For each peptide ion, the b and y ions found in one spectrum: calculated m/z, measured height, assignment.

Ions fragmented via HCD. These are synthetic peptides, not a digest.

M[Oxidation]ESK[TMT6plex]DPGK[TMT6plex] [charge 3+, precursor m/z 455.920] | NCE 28
* 265.6786 67% [y3++]
* 277.0853 12% [b2]
* 361.1912 10% [b4++]
* 376.2757 13% [y1]
* 418.7047 65% [b5++]
* 433.2972 21% [y2]
* 501.8210 16% [y5++]
* 530.3500 100% [y3]
* 545.3370 66% [y6++]
* 609.8583 13% [y7++]
* 645.3769 12% [y4]
* 836.4022 15% [b5]

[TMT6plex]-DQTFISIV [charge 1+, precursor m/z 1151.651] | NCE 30
* 345.1971 19% [b1]
* 473.2557 20% [b2]
* 574.3034 35% [b3]
* 721.3718 86% [b4]
* 807.4611 1% [y7]
* 834.4559 100% [b5]
* 921.4879 69% [b6]
* 1034.5720 39% [b7]

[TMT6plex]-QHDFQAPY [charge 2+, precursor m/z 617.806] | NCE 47
* 182.0812 5% [y1]
* 279.1339 77% [y2]
* 350.1711 1% [y3]
* 358.2288 70% [b1]
* 379.1952 10% [b4++]
* 443.2245 1% [b5++]
* 495.2877 28% [b2]
* 610.3146 100% [b3]
* 757.3831 16% [b4]
* 885.4417 6% [b5]

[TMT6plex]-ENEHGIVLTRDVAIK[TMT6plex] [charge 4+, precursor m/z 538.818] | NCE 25
* 245.1835 2% [y2++]
* 370.1823 52% [b4++]
* 376.2757 12% [y1]
* 398.6930 60% [b5++]
* 455.2350 35% [b6++]
* 460.2595 3% [b10+++]
* 465.8003 1% [y6++]
* 473.2557 3% [b2]
* 489.3598 7% [y2]
* 498.6018 7% [b11+++]
* 504.7692 15% [b7++]
* 516.3242 10% [y7++]
* 517.6575 16% [y12+++]
* 531.6246 5% [b12+++]
* 555.3037 8% [b13+++]
* 560.3969 5% [y3]
* 561.3113 4% [b8++]
* 572.8662 30% [y8++]
* 592.9984 3% [b14+++]
* 598.6860 2% [y14+++]
* 602.2983 32% [b3]
* 611.8351 1% [b9++]
* 622.4004 83% [y9++]
* 659.4653 2% [y4]
* 678.9424 27% [y10++]
* 707.4532 100% [y11++]
* 774.4922 2% [y5]
* 775.9826 2% [y12++]
* 796.3787 2% [b5]
* 796.9333 1% [b12++]
* 832.4519 7% [b13++]

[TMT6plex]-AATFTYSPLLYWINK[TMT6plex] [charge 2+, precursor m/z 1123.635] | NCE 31
* 301.2073 28% [b1]
* 372.2444 37% [b2]
* 376.2757 33% [y1]
* 473.2921 49% [b3]
* 490.3187 62% [y2]
* 603.4027 44% [y3]
* 620.3605 40% [b4]
* 638.3868 4% [y8++]
* 721.4082 54% [b5]
* 789.4821 61% [y4]
* 884.4716 58% [b6]
* 952.5453 52% [y5]
* 971.5035 100% [b7]
* 1065.6294 22% [y6]
* 1068.5563 2% [b8]
* 1178.7135 6% [y7]
* 1181.6404 30% [b9]
* 1275.7662 91% [y8]
* 1294.7245 46% [b10]
* 1362.7983 57% [y9]
* 1457.7878 32% [b11]
* 1525.8616 22% [y10]
* 1626.9093 24% [y11]
* 1643.8671 10% [b12]
* 1756.9512 10% [b13]
* 1773.9777 11% [y12]
* 1875.0254 7% [y13]
* 1946.0625 3% [y14]

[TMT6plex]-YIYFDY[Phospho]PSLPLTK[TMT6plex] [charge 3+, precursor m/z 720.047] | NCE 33
* 344.2338 67% [y4++]
* 376.2757 25% [y1]
* 393.2336 5% [b1]
* 400.7758 5% [y5++]
* 477.3234 57% [y2]
* 492.8182 2% [y7++]
* 506.3176 13% [b2]
* 590.4075 21% [y3]
* 669.3809 14% [b3]
* 687.4603 100% [y4]
* 800.5443 3% [y5]
* 816.4493 13% [b4]
* 887.5764 2% [y6]
* 931.4763 31% [b5]
* 984.6291 2% [y7]
* 1174.5060 31% [b6]
* 1358.5907 5% [b8]
* 1471.6748 5% [b9]